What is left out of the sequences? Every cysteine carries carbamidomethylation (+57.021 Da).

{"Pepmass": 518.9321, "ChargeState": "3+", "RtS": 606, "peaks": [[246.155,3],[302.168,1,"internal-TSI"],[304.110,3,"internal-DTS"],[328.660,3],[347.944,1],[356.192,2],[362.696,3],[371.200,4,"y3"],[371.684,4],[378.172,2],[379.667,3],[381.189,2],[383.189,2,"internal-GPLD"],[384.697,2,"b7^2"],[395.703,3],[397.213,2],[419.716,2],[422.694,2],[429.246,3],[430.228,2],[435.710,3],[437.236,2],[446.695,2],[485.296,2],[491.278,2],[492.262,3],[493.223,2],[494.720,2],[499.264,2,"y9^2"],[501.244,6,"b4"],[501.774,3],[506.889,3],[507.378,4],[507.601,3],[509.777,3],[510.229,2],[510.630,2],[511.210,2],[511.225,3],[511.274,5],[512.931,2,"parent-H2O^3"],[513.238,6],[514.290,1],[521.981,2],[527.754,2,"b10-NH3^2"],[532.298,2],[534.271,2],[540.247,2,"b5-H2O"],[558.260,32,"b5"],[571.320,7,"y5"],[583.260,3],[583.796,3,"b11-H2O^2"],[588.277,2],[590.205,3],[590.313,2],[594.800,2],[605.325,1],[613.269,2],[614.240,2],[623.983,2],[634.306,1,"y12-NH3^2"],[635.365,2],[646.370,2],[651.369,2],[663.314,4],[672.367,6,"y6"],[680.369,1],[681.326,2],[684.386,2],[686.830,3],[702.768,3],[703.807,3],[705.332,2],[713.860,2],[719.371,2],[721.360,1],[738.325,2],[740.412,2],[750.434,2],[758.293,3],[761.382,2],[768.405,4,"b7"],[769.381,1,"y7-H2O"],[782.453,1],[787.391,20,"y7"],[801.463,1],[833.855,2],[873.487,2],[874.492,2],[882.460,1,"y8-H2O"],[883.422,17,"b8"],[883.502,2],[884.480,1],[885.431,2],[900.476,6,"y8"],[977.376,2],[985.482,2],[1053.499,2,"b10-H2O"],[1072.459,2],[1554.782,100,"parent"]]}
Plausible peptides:
#1 RNETGPLDTSISHK (confidence 0.99)
Mods: none
Calculated monoisotopic mass: 1553.7798 Da
Error: -3.4 ppm
Matched intensity: 56%
Cleavages seen: 7 of 13
Residues whose order the peaks leave open: R1-T4, S10-I11, S12-K14

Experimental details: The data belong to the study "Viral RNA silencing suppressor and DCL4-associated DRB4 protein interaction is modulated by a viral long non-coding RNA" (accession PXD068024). Biological source: Nicotiana benthamiana. Experimental condition: material: leaf; treatment: TurboID-EYFP-p14 (bait); extract: streptavidin enrichment of biotinylated proteins; dose: 200 µM biotin; time: 40 h post-infiltration plus 6 h biotin; method: timsTOF Pro 2, DDA. The digest was prepared with trypsin.